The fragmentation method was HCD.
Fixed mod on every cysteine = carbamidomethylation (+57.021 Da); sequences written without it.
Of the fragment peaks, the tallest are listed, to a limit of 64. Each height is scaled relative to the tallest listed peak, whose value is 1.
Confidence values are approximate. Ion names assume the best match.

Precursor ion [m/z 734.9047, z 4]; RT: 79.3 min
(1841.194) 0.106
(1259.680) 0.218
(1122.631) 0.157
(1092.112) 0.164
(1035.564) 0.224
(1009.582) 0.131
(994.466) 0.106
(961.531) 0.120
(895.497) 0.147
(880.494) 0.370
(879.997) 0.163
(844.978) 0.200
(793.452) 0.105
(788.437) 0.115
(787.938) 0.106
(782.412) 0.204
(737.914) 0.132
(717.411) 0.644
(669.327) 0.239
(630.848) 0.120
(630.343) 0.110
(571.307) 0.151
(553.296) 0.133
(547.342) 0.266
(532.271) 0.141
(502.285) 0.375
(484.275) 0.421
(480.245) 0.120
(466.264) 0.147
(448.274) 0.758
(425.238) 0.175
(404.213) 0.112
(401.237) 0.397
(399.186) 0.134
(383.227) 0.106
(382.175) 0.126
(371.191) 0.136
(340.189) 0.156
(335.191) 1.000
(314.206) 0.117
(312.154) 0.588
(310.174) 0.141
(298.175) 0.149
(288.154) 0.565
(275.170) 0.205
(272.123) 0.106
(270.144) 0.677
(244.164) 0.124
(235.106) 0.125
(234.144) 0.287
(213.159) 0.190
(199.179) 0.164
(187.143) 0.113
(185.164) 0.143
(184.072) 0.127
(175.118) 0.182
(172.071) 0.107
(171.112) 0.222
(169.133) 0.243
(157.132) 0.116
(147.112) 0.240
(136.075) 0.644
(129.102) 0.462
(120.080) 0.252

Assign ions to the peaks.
[(147.112, "y1 +K"), (275.170, "y3 +GA"), (404.213, "y4 +E"), (532.271, "y5 +Q"), (669.327, "y6 +H"), (782.412, "y7 +L"), (895.497, "y8 +L"), (1122.631, "y10 +NL"), (1259.680, "y11 +H"), (630.343, "y11^2"), (787.938, "y14^2 +TTL"), (879.997, "y16^2 +AI"), (961.531, "y17^2 +Y"), (171.112, "b2 +LG"), (129.102, "y1-H2O"), (553.296, "y10-NH3^2"), (312.154, "internal-PVD"), (382.175, "internal-FYA"), (399.186, "internal-SPVD"), (120.080, "immonium F"), (136.075, "immonium Y"), (630.848, "y11^2 M+1"), (788.437, "y14^2 M+1")]

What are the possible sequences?
LGSPVDSVLFYAITTLHNLLLHQEGAK [0.99]